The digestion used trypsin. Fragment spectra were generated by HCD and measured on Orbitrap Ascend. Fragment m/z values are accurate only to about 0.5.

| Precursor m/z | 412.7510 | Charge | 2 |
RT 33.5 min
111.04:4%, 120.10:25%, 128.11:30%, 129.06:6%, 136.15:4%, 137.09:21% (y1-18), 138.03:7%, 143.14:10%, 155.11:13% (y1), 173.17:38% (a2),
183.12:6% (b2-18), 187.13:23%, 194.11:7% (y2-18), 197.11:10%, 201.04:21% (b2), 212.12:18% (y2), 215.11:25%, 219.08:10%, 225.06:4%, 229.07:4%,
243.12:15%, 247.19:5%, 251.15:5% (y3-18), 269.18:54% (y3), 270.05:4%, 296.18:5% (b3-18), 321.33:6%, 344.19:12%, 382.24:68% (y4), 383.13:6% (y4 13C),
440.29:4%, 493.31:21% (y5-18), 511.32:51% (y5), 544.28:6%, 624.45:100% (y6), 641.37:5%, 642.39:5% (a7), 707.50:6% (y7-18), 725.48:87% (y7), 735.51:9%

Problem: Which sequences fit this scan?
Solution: VTLELGGK(+8)
Posterior probability: 99%

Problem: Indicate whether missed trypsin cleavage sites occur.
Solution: None were missed.

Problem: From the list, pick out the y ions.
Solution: y1, y2, y3, y4, y5, y6 and y7.

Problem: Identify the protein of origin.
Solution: Aldehyde dehydrogenase 1A1 (ALDH1A1, P00352), residues 266 to 273 (other genes whose proteins hold it: 9).